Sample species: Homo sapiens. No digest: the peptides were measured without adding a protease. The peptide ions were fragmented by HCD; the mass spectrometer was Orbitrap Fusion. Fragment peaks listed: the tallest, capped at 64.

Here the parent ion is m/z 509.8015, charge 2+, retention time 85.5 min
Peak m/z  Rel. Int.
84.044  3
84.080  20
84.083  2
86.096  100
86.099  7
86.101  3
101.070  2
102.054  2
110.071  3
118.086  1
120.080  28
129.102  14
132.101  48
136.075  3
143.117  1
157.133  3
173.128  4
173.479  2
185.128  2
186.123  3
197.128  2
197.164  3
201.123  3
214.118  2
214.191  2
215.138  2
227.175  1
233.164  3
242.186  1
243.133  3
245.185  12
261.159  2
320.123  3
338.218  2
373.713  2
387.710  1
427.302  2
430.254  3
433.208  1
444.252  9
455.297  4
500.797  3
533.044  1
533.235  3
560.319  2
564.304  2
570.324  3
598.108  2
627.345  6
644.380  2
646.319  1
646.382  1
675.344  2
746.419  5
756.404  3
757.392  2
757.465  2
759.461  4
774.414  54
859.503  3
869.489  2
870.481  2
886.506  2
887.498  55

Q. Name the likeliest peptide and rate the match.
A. {"KLNVDGFLL": "99%"}

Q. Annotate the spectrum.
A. {"86.096": "L/I immonium", "887.498": "b8", "774.414": "b7", "132.101": "y1", "120.080": "F immonium", "84.080": "K-NH3 immonium", "245.185": "y2", "444.252": "b8 2+", "627.345": "b6", "746.419": "a7", "455.297": "b4", "859.503": "a8", "570.324": "b5", "233.164": "int FL-CO", "500.797": "p-H2O 2+", "320.123": "int DGF", "756.404": "b7-H2O", "186.123": "int NV-CO", "261.159": "int FL", "757.392": "b7-NH3", "214.118": "int NV", "214.191": "a2", "564.304": "y5", "338.218": "b3-H2O", "427.302": "a4", "869.489": "b8-H2O", "227.175": "y2-H2O", "387.710": "b7 2+", "433.208": "int DGFL", "242.186": "b2"}

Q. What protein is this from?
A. Rho GTPase-activating protein 5 (ARHGAP5, Q13017), residues 153 to 161.

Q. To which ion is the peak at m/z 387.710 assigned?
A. At m/z 387.710 the ion is b7 2+, which denotes the first 7 residues (KLNVDGF), charge 2+.

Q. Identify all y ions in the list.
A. y1, y2 and y5.